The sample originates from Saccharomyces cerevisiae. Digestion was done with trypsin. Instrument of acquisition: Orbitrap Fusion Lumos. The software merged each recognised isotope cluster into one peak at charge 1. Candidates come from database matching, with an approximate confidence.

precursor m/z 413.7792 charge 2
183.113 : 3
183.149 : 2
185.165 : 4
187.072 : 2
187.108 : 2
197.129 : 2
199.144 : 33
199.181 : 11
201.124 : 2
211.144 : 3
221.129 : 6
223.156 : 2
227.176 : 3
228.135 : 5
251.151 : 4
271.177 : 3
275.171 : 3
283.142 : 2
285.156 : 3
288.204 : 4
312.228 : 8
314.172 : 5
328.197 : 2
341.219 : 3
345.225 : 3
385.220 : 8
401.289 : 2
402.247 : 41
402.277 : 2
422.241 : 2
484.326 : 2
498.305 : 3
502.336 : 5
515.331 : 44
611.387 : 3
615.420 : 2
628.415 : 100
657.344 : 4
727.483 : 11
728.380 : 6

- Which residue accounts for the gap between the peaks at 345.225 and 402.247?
  Spacing 57.022 -> glycine (G), residue mass 57.021.

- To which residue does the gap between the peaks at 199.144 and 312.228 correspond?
  Observed difference: 113.084. Matching residue: leucine or isoleucine (L/I). Residue mass: 113.084.

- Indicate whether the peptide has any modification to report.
  No modifications to list.

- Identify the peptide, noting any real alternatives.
  1. VVLIGGLR (99%)

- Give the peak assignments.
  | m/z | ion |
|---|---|
| 199.14 | b2 |
| 199.18 | int. LI-CO |
| 227.18 | int. LI |
| 228.14 | int. IGG |
| 271.18 | y2-NH3 |
| 288.20 | y2 |
| 312.23 | b3 |
| 328.20 | y3-NH3 |
| 341.22 | int. LIGG |
| 345.23 | y3 |
| 385.22 | y4-NH3 |
| 402.25 | y4 |
| 498.31 | y5-NH3 |
| 515.33 | y5 |
| 611.39 | y6-NH3 |
| 628.42 | y6 |
| 727.48 | y7 |

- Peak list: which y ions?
  y2, y3, y4, y5, y6 and y7.

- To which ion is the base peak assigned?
  You are looking at y6 at m/z 628.415, which corresponds to the last 6 residues (LIGGLR), charge 1+.

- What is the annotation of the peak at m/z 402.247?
  Ion y4 is the peak at m/z 402.247: the last 4 residues (GGLR), charge 1+.

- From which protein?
  Guanine nucleotide-binding protein subunit beta 1 (GPB1, Q08886), residues 776 to 783.